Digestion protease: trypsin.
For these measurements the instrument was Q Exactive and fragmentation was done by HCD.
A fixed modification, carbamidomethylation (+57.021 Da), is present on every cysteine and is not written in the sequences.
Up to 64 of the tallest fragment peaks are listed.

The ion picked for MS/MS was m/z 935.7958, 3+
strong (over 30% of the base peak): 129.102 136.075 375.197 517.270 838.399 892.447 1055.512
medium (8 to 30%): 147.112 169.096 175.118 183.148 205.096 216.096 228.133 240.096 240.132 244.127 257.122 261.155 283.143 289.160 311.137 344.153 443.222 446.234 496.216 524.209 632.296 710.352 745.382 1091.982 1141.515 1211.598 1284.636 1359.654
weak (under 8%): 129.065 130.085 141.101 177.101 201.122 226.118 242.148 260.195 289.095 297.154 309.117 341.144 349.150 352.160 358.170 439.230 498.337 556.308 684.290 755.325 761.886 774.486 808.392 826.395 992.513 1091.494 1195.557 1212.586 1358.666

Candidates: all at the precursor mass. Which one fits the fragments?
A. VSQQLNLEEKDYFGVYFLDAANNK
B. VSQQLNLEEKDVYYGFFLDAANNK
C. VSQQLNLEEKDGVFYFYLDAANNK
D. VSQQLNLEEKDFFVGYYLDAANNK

Select A (VSQQLNLEEKDYFGVYFLDAANNK). How many b and y ions match? 15 for A, 11 for B, 11 for C and 10 for D.

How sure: very strong, 99%
Ions assigned: 129.10 (y1-18), 130.09 (y1-17), 136.08 (immonium Y), 147.11 (y1), 169.10 (b2-18), 177.10 (int(FG-28)), 205.10 (int(FG)), 216.10 (int(SQ)), 228.13 (int(LN)), 242.15 (int(QL)), 244.13 (y2-17), 257.12 (int(QQ)), 261.16 (y2), 283.14 (int(YF-28)), 297.15 (b3-18), 311.14 (int(YF)), 344.15 (int(SQQ)), 358.17 (y3-17), 375.20 (y3), 443.22 (b4), 446.23 (y4), 517.27 (y5), 556.31 (b5), 632.30 (y6), 745.38 (y7), 826.40 (b14^2), 892.45 (y8), 1055.51 (y9), 1211.60 (y11), 1284.64 (b11), 1358.67 (y12)